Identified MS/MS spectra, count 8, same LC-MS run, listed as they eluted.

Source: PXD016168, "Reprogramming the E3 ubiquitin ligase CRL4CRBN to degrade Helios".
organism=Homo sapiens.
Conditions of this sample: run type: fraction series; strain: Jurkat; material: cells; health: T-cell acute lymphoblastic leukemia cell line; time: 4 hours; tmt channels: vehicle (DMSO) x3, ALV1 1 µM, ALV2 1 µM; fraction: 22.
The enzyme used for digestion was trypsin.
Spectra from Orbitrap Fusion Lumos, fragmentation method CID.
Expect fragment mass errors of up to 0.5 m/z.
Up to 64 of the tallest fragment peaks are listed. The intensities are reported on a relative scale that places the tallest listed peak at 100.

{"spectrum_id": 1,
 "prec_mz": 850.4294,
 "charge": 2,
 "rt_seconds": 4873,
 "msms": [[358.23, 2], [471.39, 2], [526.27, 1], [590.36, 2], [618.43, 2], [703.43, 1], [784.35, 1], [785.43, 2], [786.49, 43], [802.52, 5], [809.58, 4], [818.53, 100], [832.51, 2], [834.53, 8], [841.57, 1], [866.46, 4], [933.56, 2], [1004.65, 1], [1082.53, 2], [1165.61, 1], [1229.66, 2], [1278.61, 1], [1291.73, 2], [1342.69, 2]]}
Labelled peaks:
| m/z | ion |
|---|---|
| 866.46 | y8 |
| 1229.66 | y11 +FTD |
| 358.23 | b1 +[TMT6plex]-Q |
| 471.39 | b2 +L |
| 618.43 | b3 +F |
| 834.53 | b5 +TD |
| 933.56 | b6 +V |
| 1004.65 | b7 +A |
| 1291.73 | b10 +TGE |
Proposed sequence: [TMT6plex]-QLFTDVATGEM[Oxidation]SR - probable, 90%

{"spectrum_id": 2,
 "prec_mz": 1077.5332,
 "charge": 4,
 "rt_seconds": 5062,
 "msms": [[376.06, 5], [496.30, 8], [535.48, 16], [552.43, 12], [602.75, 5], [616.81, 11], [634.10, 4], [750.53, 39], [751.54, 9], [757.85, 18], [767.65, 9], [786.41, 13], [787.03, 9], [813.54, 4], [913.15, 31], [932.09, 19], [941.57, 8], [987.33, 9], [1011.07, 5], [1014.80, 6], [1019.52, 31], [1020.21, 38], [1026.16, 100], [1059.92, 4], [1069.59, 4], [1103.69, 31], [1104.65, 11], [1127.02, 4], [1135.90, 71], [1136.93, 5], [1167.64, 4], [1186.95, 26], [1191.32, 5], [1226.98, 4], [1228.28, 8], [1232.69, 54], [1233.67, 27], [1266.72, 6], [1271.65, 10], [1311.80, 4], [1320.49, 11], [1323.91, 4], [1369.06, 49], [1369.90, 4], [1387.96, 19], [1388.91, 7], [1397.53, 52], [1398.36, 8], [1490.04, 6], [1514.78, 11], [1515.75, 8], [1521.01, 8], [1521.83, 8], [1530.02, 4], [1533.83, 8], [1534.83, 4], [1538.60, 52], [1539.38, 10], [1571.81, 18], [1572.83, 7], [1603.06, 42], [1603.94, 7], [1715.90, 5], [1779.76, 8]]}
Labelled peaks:
| m/z | ion |
|---|---|
| 750.53 | y4 |
| 376.06 | y4++ |
| 1103.69 | y7 +PQQ |
| 552.43 | y7++ |
| 1266.72 | y8 +Y |
| 634.10 | y8++ |
| 1533.83 | y11 +PGL |
| 767.65 | y11++ |
| 1135.90 | y18++ |
| 1228.28 | y20++ +GQ |
| 1320.49 | y22++ +PS |
| 1369.06 | y23++ +P |
| 913.15 | y23+++ |
| 1397.53 | y24++ +G |
| 932.09 | y24+++ |
| 1490.04 | y26++ +GQ |
| 1538.60 | y27++ +P |
| 1026.16 | y27+++ |
| 496.30 | b2 +[TMT6plex]-HE |
| 813.54 | b5 +PYG |
| 941.57 | b6 +Q |
| 1069.59 | b7 +Q |
| 535.48 | b7++ |
| 1232.69 | b8 +Y |
| 616.81 | b8++ |
| 1514.78 | b11 +PGQ |
| 1571.81 | b12 +G |
| 786.41 | b12++ |
| 1019.52 | b17++ |
| 1323.91 | b23++ |
| 1387.96 | b24++ +Q |
| 1603.06 | b28++ |
| 1186.95 | b31+++ +PQQ |
| 757.85 | b11++ or y18+++ |
| 1271.65 | y21++ or y33+++ |
| 751.54 | y4 isotope |
| 1104.65 | y7 isotope |
| 1233.67 | b8 isotope |
| 1515.75 | b11 isotope |
| 1534.83 | y11 isotope |
| 1572.83 | b12 isotope |
Proposed sequence: [TMT6plex]-HEPYGQQYPGQGPPSGQPPYGGHQPGLYPQQPNYK[TMT6plex] - secure, 99%

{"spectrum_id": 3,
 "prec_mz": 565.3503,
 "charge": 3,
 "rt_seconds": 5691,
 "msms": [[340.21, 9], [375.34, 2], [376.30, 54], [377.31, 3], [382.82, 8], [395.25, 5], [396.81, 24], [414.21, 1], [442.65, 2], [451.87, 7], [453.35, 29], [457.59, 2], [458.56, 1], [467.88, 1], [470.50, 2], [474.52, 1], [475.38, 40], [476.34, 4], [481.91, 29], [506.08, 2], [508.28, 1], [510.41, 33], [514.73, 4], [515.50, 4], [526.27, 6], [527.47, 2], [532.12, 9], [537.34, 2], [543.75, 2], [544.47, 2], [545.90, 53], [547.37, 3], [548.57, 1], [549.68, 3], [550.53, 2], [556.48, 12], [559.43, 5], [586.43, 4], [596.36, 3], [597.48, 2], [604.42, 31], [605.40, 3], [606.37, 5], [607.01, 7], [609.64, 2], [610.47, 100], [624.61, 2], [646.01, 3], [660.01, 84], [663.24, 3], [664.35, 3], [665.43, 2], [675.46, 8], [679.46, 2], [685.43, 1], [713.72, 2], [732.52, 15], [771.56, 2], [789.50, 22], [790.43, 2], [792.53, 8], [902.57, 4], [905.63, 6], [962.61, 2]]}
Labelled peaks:
| m/z | ion |
|---|---|
| 376.30 | y1 +K[TMT6plex] |
| 475.38 | y2 +V |
| 604.42 | y3 +E |
| 675.46 | y4 +A |
| 732.52 | y5 +G |
| 789.50 | y6 +G |
| 395.25 | y6++ |
| 902.57 | y7 +L |
| 451.87 | y7++ |
| 664.35 | y11++ |
| 340.21 | b4++ |
| 792.53 | b5 +I |
| 396.81 | b5++ |
| 905.63 | b6 +L |
| 453.35 | b6++ |
| 962.61 | b7 +G |
| 481.91 | b7++ |
| 510.41 | b8++ +G |
| 545.90 | b9++ +A |
| 610.47 | b10++ +E |
| 660.01 | b11++ +V |
| 586.43 | y3-H2O |
| 377.31 | y1 isotope |
| 476.34 | y2 isotope |
| 605.40 | y3 isotope |
| 790.43 | y6 isotope |
Proposed sequence: [TMT6plex]-HLQAILGGAEVK[TMT6plex] - secure, 99%

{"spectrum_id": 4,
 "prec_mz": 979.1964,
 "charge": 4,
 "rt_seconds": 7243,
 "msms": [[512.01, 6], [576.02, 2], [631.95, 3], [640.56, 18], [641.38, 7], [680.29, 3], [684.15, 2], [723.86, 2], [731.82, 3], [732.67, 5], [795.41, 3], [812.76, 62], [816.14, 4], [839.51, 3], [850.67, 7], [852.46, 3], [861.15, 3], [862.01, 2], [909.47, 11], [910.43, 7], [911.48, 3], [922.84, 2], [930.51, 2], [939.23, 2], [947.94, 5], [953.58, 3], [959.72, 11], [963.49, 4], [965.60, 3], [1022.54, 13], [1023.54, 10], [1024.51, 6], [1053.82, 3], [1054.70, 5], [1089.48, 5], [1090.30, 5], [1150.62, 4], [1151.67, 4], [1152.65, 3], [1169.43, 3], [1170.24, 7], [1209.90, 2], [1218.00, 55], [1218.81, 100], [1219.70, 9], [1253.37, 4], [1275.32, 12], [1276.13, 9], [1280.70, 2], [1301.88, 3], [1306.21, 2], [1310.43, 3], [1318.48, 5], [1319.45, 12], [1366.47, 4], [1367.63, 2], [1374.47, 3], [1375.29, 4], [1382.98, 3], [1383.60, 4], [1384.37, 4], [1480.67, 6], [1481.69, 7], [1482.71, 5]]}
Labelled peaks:
| m/z | ion |
|---|---|
| 1218.00 | y23++ |
| 680.29 | b4 |
| 795.41 | b5 +D |
| 852.46 | b6 +G |
| 909.47 | b7 +G |
| 1022.54 | b8 +L |
| 1150.62 | b9 +Q |
| 640.56 | b10++ +E |
| 1480.67 | b12 +SN |
| 910.43 | b7 isotope |
| 1023.54 | b8 isotope |
| 1481.69 | b12 isotope |
Proposed sequence: [TMT6plex]-SM[Oxidation]SEDGGLQESNPC[Carbamidomethyl]ADDFVSASTADVSHTNLGTIR - probable, 90%

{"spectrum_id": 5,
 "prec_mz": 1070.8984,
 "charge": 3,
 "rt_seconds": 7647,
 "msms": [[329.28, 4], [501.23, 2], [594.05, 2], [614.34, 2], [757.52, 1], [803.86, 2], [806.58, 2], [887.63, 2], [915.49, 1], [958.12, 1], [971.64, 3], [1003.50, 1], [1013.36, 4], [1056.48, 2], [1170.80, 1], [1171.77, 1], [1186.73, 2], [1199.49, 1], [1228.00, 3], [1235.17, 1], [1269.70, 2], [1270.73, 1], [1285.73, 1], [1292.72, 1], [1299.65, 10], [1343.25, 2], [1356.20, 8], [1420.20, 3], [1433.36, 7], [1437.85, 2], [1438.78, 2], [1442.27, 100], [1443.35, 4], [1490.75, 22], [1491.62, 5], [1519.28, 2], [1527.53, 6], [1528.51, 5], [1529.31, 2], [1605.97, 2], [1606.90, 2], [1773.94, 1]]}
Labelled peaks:
| m/z | ion |
|---|---|
| 614.34 | y6 |
| 915.49 | y9 +TAE |
| 1269.70 | y13 |
| 1013.36 | y22++ |
| 1228.00 | y25++ +LC[Carbamidomethyl]R |
| 329.28 | b1 +[TMT6plex]-V |
| 757.52 | b5 |
| 1186.73 | b8 +LC[Carbamidomethyl]R |
| 971.64 | b17++ |
| 1299.65 | b24++ |
| 1356.20 | b25++ +L |
| 1490.75 | b28++ or y16-H2O |
| 1270.73 | y13 isotope |
Proposed sequence: [TMT6plex]-VPTTELC[Carbamidomethyl]RPPGPAPAPAPASVTAELPGDGR - probable, 90%

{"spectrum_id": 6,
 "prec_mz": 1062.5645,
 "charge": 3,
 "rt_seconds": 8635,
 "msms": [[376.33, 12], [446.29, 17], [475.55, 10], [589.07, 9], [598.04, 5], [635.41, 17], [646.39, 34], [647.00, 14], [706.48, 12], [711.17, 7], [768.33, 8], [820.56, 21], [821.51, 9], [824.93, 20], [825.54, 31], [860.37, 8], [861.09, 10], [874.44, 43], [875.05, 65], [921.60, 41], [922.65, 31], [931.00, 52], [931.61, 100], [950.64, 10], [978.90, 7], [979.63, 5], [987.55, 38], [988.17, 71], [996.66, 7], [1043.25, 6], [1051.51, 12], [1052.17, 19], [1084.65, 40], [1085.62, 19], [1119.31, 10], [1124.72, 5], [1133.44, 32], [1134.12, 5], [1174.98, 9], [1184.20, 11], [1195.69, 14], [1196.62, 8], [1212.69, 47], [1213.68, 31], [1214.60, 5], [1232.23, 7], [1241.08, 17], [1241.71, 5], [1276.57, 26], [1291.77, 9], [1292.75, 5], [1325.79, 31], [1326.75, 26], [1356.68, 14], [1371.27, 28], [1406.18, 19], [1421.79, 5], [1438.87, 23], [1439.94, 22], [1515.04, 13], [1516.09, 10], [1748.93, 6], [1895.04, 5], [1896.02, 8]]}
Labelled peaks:
| m/z | ion |
|---|---|
| 376.33 | y1 +K[TMT6plex] |
| 475.55 | y2 +V |
| 635.41 | y3 +C[Carbamidomethyl] |
| 706.48 | y4 +A |
| 820.56 | y5 +N |
| 921.60 | y6 +T |
| 1084.65 | y7 +Y |
| 1212.69 | y8 +Q |
| 1325.79 | y9 +I |
| 1438.87 | y10 +L |
| 1895.04 | y14 |
| 446.29 | b2 +[TMT6plex]-TD |
| 950.64 | b4 +FK[TMT6plex] |
| 589.07 | b6++ +PE |
| 1291.77 | b7 +D |
| 646.39 | b7++ |
| 824.93 | b10++ +ENN |
| 874.44 | b11++ +V |
| 931.00 | b12++ +L |
| 987.55 | b13++ +I |
| 1051.51 | b14++ +Q |
| 1133.44 | b15++ +Y |
| 1241.08 | b17++ +TN |
| 1276.57 | b18++ +A |
| 1406.18 | b20++ +C[Carbamidomethyl]V |
| 1195.69 | y8-NH3 |
| 1421.79 | y10-NH3 |
| 1748.93 | y13-NH3 |
| 996.66 | y15-H2O++ |
| 1174.98 | b16-H2O++ |
| 821.51 | y5 isotope |
| 1085.62 | y7 isotope |
| 1196.62 | y8-NH3 isotope |
| 1213.68 | y8 isotope |
| 1292.75 | b7 isotope |
| 1326.75 | y9 isotope |
| 1439.94 | y10 isotope |
Proposed sequence: [TMT6plex]-TDFK[TMT6plex]PEDENNVLIQYTNAC[Carbamidomethyl]VK[TMT6plex] - secure, 99%

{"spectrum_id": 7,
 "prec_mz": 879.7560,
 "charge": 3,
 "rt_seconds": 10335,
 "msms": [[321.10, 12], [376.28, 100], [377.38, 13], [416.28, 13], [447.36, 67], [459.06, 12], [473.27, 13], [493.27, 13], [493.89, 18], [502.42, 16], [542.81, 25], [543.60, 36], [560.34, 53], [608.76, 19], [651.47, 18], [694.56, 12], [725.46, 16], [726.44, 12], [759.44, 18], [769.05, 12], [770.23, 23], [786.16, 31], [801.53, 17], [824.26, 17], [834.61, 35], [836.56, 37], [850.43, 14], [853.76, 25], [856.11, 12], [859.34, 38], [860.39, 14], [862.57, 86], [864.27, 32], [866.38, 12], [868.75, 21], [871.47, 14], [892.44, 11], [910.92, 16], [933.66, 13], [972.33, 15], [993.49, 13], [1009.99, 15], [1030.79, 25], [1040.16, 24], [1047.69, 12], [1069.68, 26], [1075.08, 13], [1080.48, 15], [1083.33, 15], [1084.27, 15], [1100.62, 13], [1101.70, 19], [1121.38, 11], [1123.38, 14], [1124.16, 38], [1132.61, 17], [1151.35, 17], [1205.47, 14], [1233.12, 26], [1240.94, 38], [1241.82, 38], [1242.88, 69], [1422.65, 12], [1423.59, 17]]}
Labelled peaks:
| m/z | ion |
|---|---|
| 1121.38 | y8 |
| 1422.65 | y11 +GDE |
| 459.06 | b5++ |
| 502.42 | b6++ +S |
| 694.56 | b10++ |
| 725.46 | a4 |
| 321.10 | y2-NH3 or b3++ |
Proposed sequence: [TMT6plex]-C[Carbamidomethyl]LHIYSVLGDEETFENYYR - probable, 90%

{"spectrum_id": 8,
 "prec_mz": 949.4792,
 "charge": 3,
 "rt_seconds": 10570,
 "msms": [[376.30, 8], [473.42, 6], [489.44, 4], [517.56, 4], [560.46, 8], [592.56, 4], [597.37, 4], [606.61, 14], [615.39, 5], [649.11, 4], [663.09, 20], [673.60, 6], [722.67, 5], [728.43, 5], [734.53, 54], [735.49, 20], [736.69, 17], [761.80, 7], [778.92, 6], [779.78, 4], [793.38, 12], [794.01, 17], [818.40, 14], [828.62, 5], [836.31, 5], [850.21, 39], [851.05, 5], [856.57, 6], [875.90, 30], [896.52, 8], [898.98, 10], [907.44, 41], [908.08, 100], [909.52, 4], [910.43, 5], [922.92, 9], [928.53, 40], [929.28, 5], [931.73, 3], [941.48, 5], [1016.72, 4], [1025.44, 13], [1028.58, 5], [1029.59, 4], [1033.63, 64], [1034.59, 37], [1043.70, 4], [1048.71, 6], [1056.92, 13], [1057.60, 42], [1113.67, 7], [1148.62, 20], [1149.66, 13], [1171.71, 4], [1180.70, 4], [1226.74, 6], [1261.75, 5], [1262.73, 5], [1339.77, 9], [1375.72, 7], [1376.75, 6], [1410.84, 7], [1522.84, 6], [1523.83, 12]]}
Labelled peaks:
| m/z | ion |
|---|---|
| 376.30 | y1 +K[TMT6plex] |
| 734.53 | y4 +PNF |
| 1033.63 | y7 +PSD |
| 517.56 | y7++ |
| 1148.62 | y8 +D |
| 1261.75 | y9 +L |
| 1375.72 | y10 +N |
| 1522.84 | y11 +F |
| 1171.71 | y18++ |
| 606.61 | b8++ |
| 663.09 | b9++ +L |
| 793.38 | b11++ +FN |
| 850.21 | b12++ +L |
| 907.44 | b13++ +D |
| 1056.92 | b16++ +PSD |
| 818.40 | y12++ or y19-H2O+++ |
| 735.49 | y4 isotope |
| 1034.59 | y7 isotope |
| 1149.66 | y8 isotope |
| 1262.73 | y9 isotope |
| 1376.75 | y10 isotope |
Proposed sequence: [TMT6plex]-FQAM[Oxidation]YTSHLFNLDPSDPNFK[TMT6plex] - probable, 90%